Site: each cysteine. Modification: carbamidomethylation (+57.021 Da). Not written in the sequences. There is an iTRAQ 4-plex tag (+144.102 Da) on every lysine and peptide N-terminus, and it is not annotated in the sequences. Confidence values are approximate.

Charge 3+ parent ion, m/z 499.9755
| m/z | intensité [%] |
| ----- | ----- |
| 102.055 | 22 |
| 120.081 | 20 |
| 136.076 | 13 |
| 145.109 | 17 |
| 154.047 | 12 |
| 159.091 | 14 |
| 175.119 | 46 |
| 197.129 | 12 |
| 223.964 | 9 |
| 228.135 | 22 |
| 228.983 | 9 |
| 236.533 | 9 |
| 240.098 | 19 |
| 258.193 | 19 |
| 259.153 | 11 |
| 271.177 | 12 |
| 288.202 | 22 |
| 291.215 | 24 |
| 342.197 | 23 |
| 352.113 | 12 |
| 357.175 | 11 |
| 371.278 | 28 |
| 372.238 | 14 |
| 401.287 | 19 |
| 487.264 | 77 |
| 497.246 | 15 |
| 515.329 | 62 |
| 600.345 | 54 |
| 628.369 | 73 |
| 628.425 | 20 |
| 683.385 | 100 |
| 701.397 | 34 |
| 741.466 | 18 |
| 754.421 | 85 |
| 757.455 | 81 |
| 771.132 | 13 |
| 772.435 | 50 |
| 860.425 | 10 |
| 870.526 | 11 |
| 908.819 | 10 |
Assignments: 175.119 (y1); 288.202 (y2); 401.287 (y3); 515.329 (y4); 757.455 (y6); 258.193 (b1); 371.278 (b2); 628.369 (b4); 741.466 (b5); 271.177 (y2-17); 357.175 (internal ELN); 102.055 (imm. E); 145.109 (whole tag)
Likeliest peptide: ILQEIELNIIR
Probability: 99%
Calculated monoisotopic mass: 1496.9048 Da
Matched intensity: 38%
Bonds covered: 8 of 10
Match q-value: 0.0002
From protein: Serine protease 44 (Prss44, Q402U7)
Residues: 248-258
Protein's organism: Mus musculus
Observed mass: 1496.905 Da
Order taken from the database: Q3-E4, E6-L7

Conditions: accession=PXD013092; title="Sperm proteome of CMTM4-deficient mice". The sample derives from Mus musculus. Digestion protease: trypsin. Data were collected on Q Exactive.